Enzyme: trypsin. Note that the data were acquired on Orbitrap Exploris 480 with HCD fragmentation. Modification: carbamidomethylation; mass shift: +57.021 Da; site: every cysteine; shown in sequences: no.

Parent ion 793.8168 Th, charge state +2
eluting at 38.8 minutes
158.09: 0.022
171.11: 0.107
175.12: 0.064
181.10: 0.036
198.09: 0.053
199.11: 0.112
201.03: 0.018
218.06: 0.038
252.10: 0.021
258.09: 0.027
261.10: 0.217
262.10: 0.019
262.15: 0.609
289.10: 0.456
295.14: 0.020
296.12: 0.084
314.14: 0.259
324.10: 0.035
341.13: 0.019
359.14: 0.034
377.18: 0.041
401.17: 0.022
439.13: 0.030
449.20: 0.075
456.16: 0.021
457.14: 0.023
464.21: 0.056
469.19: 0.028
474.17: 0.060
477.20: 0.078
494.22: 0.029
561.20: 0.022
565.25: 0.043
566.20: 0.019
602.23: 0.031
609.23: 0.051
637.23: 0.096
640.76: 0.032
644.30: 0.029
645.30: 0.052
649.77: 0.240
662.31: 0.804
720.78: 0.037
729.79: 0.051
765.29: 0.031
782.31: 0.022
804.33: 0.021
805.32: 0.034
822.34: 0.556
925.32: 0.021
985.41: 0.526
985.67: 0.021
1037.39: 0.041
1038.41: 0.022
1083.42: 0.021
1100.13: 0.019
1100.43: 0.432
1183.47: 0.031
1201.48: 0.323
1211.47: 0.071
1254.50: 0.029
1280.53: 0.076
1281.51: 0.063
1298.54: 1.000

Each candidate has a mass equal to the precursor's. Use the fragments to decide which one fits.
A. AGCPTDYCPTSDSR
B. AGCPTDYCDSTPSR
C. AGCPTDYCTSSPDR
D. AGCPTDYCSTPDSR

Answer: A (AGCPTDYCPTSDSR).

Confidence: near certain
Marked peaks: 158.09 is y1-NH3+, 171.11 is internal-PT-CO, 175.12 is y1+, 181.10 is internal-PT-H2O, 199.11 is internal-PT, 218.06 is internal-GC, 258.09 is internal-CP, 261.10 is a3+, 262.15 is y2+, 289.10 is b3+, 296.12 is internal-PTD-H2O, 314.14 is internal-PTD, 324.10 is internal-YC, 341.13 is internal-CPT-H2O, 359.14 is internal-CPT, 377.18 is y3+, 401.17 is internal-PTSD, 439.13 is internal-DYC, 464.21 is y4+, 469.19 is b5-H2O+, 474.17 is internal-CPTD, 477.20 is internal-PTDY, 565.25 is y5+, 602.23 is b6+, 637.23 is internal-PTDYC, 640.76 is y11-H2O++, 644.30 is y6-H2O+, 649.77 is y11++, 662.31 is y6+, 720.78 is y12-H2O++, 729.79 is y12++, 765.29 is b7+, 804.33 is y7-H2O+, 805.32 is y7-NH3+, 822.34 is y7+, 925.32 is b8+, 985.41 is y8+, 1083.42 is y9-NH3+, 1100.43 is y9+, 1183.47 is y10-H2O+, 1201.48 is y10+, 1280.53 is y11-H2O+, 1281.51 is y11-NH3+, 1298.54 is y11+